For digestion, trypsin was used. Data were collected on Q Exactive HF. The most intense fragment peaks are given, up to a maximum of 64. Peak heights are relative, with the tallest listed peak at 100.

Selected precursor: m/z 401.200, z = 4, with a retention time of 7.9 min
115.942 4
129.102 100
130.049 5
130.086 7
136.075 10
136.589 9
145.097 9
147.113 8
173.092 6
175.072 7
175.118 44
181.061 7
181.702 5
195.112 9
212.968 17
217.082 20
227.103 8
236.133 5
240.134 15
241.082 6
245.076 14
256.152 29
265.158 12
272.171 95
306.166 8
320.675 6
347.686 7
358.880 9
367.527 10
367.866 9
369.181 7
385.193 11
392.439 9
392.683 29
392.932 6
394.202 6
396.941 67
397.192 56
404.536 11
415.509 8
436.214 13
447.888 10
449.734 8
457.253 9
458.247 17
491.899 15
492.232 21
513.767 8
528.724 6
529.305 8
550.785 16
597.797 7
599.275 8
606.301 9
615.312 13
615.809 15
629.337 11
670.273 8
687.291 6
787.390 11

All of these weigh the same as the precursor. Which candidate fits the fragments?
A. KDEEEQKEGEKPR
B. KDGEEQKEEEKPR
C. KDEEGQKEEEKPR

KDEEGQKEEEKPR, labeled C. Matched b and y ion counts: 9 for A, 10 for B and 13 for C.

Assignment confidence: 0.99
Fragment matches: 136.59 (y2++); 175.12 (y1); 217.08 (DE-CO internal); 227.10 (b2-NH3); 245.08 (DE internal); 256.15 (y4-H2O++); 265.16 (y4++); 272.17 (y2); 320.68 (y5-H2O++); 367.53 (y9+++); 385.19 (y6-H2O++); 394.20 (y6++); 396.94 (p-NH3++++); 397.19 (p-NH3++++ isotope); 449.73 (y7-NH3++); 458.25 (y7++); 491.90 (y12+++); 492.23 (y12+++ isotope); 513.77 (y8-NH3++); 528.72 (b9-NH3++); 529.31 (y4); 550.79 (y9++); 606.30 (y10-H2O++); 615.31 (y10++); 615.81 (y10++ isotope); 670.27 (b6-NH3); 687.29 (b6); 787.39 (y6)